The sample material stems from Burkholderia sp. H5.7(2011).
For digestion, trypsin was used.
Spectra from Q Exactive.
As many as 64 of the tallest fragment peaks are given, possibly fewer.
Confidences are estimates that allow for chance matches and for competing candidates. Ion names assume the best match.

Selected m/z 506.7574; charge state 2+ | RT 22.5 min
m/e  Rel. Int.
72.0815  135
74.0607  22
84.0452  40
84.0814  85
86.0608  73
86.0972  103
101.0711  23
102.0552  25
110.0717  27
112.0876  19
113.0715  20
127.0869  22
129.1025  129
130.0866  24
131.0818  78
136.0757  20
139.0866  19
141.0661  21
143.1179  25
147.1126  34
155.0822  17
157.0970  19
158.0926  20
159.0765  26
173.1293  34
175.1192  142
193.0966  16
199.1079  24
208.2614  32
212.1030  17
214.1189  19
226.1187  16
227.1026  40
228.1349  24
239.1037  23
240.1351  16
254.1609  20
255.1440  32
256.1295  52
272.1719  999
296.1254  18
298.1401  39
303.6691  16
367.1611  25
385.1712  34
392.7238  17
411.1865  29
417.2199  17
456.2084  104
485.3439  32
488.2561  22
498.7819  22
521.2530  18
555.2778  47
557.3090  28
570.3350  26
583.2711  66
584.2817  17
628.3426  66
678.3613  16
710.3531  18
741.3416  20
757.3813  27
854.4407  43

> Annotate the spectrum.
272.1719 y2, 175.1192 y1, 72.0815 imm V, 456.2084 b4, 131.0818 a1, 583.2711 internal PEAVAD, 628.3426 y6, 256.1295 b2, 555.2778 b5, 854.4407 y8, 227.1026 internal PE, 84.0452 imm E-H2O, 298.1401 internal PEA, 385.1712 b3, 255.1440 y2-NH3, 557.3090 y5, 757.3813 y7, 159.0765 b1, 102.0552 imm E, 367.1611 b3-H2O, 199.1079 internal PE-CO, 228.1349 a2, 74.0607 imm T, 158.0926 y1-NH3, 741.3416 b7, 254.1609 y2-H2O, 112.0876 imm R-NH3

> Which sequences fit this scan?
[Carbamidomethyl]-TPEAVADPR
Chance of being right: 90%
Close rivals: none

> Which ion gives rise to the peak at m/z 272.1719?
The signal at m/z 272.1719 is annotated y2: the last 2 residues (PR), charge 1+.

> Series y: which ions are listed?
y1, y2, y5, y6, y7 and y8.

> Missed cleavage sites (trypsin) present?
No missed cleavages.